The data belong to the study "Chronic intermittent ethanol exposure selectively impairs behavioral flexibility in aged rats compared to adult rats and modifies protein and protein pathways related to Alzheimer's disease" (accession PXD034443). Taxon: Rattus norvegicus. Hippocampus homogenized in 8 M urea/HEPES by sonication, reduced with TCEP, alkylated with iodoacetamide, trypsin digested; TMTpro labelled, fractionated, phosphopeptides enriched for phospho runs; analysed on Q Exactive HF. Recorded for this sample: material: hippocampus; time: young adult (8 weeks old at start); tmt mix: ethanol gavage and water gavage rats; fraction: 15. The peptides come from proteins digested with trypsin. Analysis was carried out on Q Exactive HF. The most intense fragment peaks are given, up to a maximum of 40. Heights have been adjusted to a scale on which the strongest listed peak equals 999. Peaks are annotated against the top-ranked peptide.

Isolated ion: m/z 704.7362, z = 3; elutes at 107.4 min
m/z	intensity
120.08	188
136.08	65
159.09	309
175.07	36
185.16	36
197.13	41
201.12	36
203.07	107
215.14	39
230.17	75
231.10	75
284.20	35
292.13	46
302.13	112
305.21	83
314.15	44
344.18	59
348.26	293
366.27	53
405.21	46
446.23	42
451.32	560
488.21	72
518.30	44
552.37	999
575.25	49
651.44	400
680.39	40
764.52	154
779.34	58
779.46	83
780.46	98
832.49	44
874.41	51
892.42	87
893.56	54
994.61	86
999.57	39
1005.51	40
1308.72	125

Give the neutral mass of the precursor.
Multiplying (m/z − 1.00728) by 3 gives a neutral mass of 2111.187 Da.

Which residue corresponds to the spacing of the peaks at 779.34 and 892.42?
A gap of 113.08 fits leucine or isoleucine (L/I), residue mass 113.08.

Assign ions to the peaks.
  451.32 y1 +K(+304.21)
  552.37 y2 +T
  651.44 y3 +V
  764.52 y4 +L
  893.56 y5 +E
  994.61 y6 +T
  203.07 b2 +SD
  302.13 b3 +V
  488.21 b4 +W
  575.25 b5 +S
  779.34 b7 +FG
  892.42 b8 +I
  1005.51 b9 +L
  874.41 b8-H2O
  175.07 a2
  197.13 int LT-H2O
  201.12 int VT
  215.14 int LT
  231.10 int TE
  284.20 int GIL
  292.13 int SFG
  344.18 int LTE
  405.21 int SFGI
  120.08 Imm-F
  159.09 Imm-W
  305.21 intact tag

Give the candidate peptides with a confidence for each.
{"SDVWSFGILLTELVTK(+304.21)": "99%"}

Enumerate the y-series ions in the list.
y1, y2, y3, y4, y5 and y6.